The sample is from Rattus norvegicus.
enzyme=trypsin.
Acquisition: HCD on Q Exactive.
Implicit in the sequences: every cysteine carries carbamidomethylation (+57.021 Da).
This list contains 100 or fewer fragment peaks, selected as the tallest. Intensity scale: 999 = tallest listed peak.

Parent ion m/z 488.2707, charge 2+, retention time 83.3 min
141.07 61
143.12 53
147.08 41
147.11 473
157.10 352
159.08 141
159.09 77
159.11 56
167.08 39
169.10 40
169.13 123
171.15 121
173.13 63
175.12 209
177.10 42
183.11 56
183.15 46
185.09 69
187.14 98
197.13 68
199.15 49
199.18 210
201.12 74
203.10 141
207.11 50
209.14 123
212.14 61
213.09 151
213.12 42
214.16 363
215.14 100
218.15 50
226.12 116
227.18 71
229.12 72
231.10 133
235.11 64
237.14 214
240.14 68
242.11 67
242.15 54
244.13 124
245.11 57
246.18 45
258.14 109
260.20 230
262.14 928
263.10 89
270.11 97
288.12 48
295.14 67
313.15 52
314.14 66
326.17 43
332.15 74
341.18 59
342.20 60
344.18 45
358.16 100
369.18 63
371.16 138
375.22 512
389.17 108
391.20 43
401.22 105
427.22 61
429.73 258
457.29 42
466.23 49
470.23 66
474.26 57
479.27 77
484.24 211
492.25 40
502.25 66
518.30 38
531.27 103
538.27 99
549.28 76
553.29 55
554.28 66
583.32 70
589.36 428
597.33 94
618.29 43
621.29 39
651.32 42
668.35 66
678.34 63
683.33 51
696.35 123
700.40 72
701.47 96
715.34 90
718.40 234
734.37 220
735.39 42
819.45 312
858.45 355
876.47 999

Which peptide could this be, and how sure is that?
VGTETIIDK
Conf.: 99%

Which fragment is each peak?
int. GT-18 = 141.07, y1 = 147.11, b2 = 157.10, int. GT = 159.08, int. TI-28 = 187.14, int. TI-18 = 197.13, int. II-28 = 199.18, int. ID-28 = 201.12, int. TE-28 = 203.10, int. TE-18 = 213.09, int. TI = 215.14, int. II = 227.18, int. ID = 229.12, int. TE = 231.10, b3-18 = 240.14, y2-18 = 244.13, y2-17 = 245.11, b3 = 258.14, y2 = 262.14, int. GTE-18 = 270.11, int. GTE = 288.12, int. TET-18 = 314.14, int. ETI-18 = 326.17, int. TET = 332.15, int. IID = 342.20, int. ETI = 344.18, b4-18 = 369.18, y3 = 375.22, int. GTET = 389.17, y7-18^2 = 401.22, y8-18^2 = 429.73, b5-18 = 470.23, precursor-18^2 = 479.27, y5 = 589.36, y6 = 718.40, y7 = 819.45, y8-18 = 858.45, y8 = 876.47

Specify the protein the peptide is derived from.
Hydroxymethylglutaryl-CoA synthase, mitochondrial (Hmgcs2, P22791), residues 129 to 137 (shared; other genes: 1).